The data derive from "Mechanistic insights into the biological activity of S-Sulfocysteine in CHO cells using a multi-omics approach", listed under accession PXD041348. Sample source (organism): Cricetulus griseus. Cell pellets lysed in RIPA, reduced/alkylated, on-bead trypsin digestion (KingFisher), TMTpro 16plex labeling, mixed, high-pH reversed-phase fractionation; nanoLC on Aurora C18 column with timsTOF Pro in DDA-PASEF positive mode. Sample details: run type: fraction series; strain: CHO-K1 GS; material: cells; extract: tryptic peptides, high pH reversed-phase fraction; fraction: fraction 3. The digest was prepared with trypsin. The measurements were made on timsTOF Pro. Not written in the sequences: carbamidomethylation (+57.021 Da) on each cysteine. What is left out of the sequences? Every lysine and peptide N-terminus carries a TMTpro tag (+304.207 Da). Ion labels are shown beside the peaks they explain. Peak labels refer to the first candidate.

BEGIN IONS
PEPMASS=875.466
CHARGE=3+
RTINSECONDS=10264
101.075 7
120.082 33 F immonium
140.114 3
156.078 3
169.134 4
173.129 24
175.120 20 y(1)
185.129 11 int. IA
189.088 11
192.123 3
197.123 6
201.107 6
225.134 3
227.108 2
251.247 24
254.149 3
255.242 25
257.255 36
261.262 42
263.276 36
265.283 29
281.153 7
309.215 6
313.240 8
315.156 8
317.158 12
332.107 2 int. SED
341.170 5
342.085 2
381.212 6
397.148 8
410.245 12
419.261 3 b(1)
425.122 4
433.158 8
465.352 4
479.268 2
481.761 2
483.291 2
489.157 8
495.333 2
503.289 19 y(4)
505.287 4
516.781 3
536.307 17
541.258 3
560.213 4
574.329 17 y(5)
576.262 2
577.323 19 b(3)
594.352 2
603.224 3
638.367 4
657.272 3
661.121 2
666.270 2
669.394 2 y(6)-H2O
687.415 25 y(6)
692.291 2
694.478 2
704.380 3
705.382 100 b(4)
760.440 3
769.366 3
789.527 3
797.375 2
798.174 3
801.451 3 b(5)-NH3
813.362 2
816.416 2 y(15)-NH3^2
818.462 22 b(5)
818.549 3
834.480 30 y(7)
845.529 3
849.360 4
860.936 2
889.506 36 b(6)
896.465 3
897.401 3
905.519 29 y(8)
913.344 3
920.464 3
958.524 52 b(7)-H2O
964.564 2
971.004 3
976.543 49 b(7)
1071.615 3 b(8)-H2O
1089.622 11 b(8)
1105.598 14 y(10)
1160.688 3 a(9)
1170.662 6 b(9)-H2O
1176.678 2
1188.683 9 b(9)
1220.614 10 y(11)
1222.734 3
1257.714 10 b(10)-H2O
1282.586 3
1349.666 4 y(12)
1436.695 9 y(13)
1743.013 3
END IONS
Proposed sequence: NSAQIASLVSEDEAAFLASLQR
How sure: 99%
Next best: -
PTMs: only the fixed ones; Chemical formula: C107[13C]7H187N29[15N]2O39; Backbone bonds with an ion: 17 of 21; Measured neutral mass: 2623.376 Da